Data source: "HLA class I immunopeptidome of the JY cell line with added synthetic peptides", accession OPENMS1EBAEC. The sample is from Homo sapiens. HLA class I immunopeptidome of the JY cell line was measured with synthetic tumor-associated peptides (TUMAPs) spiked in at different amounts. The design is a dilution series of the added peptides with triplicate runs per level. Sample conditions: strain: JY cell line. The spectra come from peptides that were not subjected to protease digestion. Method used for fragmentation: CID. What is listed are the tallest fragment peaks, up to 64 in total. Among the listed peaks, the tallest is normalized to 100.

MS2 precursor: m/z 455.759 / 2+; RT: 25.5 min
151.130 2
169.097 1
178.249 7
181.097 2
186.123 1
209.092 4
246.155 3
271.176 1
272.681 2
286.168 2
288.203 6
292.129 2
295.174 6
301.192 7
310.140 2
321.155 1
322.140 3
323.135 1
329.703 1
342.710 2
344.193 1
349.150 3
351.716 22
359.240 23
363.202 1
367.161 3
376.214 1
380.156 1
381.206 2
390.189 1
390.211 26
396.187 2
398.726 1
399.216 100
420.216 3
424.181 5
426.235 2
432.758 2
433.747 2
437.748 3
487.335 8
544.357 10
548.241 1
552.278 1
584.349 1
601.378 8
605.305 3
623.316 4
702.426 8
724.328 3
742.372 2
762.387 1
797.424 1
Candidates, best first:
- [-17.0265]-QPTGGKARL (very high)
Modified residues: cyclisation to pyroglutamate on the N-terminus
Chemical formula: C39H67N13O12
Backbone bonds with an ion: 7 of 8
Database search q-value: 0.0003
Residues whose order the peaks leave open: Q1-P2
Peak annotations: 390.21 = b8++ | 359.24 = y3 | 351.72 = y7++ | 544.36 = y5 | 487.34 = y4 | 702.43 = y7 | 601.38 = y6 | 301.19 = y6++ | 288.20 = y2 | 424.18 = b5 | 209.09 = b2 | 623.32 = b7 | 349.15 = b4-H2O | 367.16 = b4 | 605.31 = b7-H2O | 310.14 = b3 | 381.21 = b8-H2O++ | 396.19 = a5 | 342.71 = y7-H2O++ | 181.10 = a2 | 272.68 = y5++ | 292.13 = b3-H2O | 552.28 = b6 | 584.35 = y6-NH3 | 186.12 = internal-GK | 762.39 = b8-NH3 | 271.18 = y2-NH3 | 344.19 = internal-TGGK